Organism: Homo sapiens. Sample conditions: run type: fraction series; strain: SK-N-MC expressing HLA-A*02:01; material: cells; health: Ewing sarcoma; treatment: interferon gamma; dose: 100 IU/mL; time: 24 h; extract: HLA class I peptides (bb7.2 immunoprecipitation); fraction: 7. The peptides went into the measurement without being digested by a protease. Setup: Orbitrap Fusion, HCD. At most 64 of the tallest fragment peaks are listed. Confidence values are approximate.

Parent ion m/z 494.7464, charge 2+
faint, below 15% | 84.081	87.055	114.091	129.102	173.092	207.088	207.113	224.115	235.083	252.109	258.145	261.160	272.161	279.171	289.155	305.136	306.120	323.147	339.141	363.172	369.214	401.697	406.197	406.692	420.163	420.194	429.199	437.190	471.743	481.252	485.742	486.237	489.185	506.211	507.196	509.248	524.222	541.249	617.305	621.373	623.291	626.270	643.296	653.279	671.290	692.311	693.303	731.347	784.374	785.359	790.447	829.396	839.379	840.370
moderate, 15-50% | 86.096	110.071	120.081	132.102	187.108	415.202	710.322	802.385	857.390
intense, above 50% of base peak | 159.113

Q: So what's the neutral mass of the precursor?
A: The expression (m/z − 1.00728) × 2 evaluates to 987.478 Da.

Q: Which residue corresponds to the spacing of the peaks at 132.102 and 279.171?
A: For a gap of 147.069, the match is phenylalanine (F), with residue mass 147.068.

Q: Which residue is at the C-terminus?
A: Leucine or isoleucine [L/I].

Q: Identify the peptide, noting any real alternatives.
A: SVANHNSFL - almost certain

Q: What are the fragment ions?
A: 159.113 = a2, 120.081 = imm F, 802.385 = y7, 86.096 = imm L/I, 132.102 = y1, 857.390 = b8, 187.108 = b2, 710.322 = b7, 110.071 = imm H, 252.109 = int NH, 279.171 = y2, 429.199 = b8^2, 323.147 = int ANH, 114.091 = y1-H2O, 437.190 = int ANHN, 692.311 = b7-H2O, 87.055 = imm N, 420.194 = b8-H2O^2, 785.359 = y7-NH3, 261.160 = y2-H2O, 839.379 = b8-H2O, 623.291 = b6, 486.237 = parent-NH3^2, 840.370 = b8-NH3, 485.742 = parent-H2O^2, 731.347 = y6, 617.305 = y5, 509.248 = b5, 693.303 = b7-NH3, 339.141 = int HNS, 481.252 = a5, 258.145 = b3, 401.697 = y7^2, 829.396 = a8, 784.374 = y7-H2O, 224.115 = int NH-CO

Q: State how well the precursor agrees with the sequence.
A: The calculated m/z equals 494.7460; accordingly, the error equals +0.9 ppm.

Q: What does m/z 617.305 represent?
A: The m/z 617.305 peak is y5, meaning the last 5 residues (HNSFL), charge 1+.

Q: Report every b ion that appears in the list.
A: b2, b3, b5, b6, b7 and b8.